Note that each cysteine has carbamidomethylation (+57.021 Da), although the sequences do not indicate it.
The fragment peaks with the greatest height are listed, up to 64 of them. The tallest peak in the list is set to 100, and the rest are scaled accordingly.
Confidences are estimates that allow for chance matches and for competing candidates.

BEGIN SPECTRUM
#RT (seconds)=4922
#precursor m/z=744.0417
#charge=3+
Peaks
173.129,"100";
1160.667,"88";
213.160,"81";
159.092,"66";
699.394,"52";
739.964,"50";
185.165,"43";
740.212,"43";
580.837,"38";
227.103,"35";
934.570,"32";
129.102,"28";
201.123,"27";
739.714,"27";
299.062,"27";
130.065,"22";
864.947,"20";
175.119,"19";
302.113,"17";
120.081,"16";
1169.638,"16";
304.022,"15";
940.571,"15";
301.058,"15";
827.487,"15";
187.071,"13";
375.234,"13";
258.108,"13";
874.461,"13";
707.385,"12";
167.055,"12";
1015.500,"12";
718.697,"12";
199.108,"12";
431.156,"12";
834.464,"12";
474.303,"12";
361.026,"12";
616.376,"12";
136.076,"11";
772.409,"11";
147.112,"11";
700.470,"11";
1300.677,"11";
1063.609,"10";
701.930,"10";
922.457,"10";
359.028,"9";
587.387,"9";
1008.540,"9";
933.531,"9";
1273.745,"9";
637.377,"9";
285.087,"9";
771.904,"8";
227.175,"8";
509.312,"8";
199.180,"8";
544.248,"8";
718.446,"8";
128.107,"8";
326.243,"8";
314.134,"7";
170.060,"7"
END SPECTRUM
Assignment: TVWDWELMNDIKPIWQR 99%
Modified residues: none; Chemical formula: C104H152N26O27S; Precursor error: -0.4 ppm; Explained intensity: 31%; Protein match: Endoplasmin (HSP90B1, P14625)
Fragment annotation: imm W 159.092 | a2 173.129 | y1 175.119 | b2 201.123 | DWE internal 431.156 | y5 699.394 | y11(2+) 707.385 | y12(2+) 771.904 | y12(2+) iso1 772.409 | y6 827.487 | y13(2+) 864.947 | y14(2+) 922.457 | y7 940.571 | y15(2+) 1015.500 | y9 1169.638 | y10 1300.677

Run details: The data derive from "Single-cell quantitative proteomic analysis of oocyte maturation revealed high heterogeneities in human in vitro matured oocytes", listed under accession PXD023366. Sample origin: Homo sapiens. Sample conditions: material: oocyte (single cell); time: metaphase II; treatment: in vitro maturation. The enzyme used for digestion was trypsin. MS2 spectra: HCD, acquired on Q Exactive HF.